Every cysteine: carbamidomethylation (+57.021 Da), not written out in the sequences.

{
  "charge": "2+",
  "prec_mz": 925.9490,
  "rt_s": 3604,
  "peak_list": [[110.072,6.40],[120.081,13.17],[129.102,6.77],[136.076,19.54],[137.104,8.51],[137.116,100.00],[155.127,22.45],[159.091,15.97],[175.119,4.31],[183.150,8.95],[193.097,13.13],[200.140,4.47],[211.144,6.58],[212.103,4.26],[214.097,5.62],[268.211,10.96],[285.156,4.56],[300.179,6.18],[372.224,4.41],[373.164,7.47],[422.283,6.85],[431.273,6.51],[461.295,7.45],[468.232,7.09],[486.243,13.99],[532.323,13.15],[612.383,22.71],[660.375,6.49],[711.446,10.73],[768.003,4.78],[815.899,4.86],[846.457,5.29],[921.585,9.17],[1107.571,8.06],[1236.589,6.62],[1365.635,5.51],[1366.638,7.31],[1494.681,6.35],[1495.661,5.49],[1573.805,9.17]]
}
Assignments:
- y1, 155.127
- y2, 268.211
- y3, 431.273
- y4, 532.323
- y5, 660.375
- y6, 846.457
- y8, 1107.571
- y10, 1365.635
- y11, 1494.681
- y12^2, 815.899
- b4, 486.243
- y1-H2O, 137.116
- b4-H2O, 468.232
- a2, 193.097
- immonium F, 120.081
- immonium Y, 136.076
- immonium W, 159.091
- y10 13C, 1366.638
Interpretation: GYK[Label:13C(6)15N(2)]EEEFNWQTYLK[Label:13C(6)15N(2)]
Confidence: 0.99
Mods: a heavy SILAC label on K3 and a heavy SILAC label on K14
Formula: C74[13C]12H119N15[15N]4O26
Monoisotopic mass: 1849.8858 Da
Precursor error: -1.3 ppm
Intensity explained: 63%
Cleavages seen: 10 of 13
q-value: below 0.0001
From protein: Lethal(3)malignant brain tumor-like protein 3 (L3MBTL3, Q96JM7)
Organism: Homo sapiens
Measured neutral mass: 1849.883 Da
Residues whose order the peaks leave open: G1-Y2, F7-N8

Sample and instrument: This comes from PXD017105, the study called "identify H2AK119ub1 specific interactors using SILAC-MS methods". Source species: Homo sapiens. Protease used: trypsin. The fragmentation method was HCD, and the measurements were made on Q Exactive.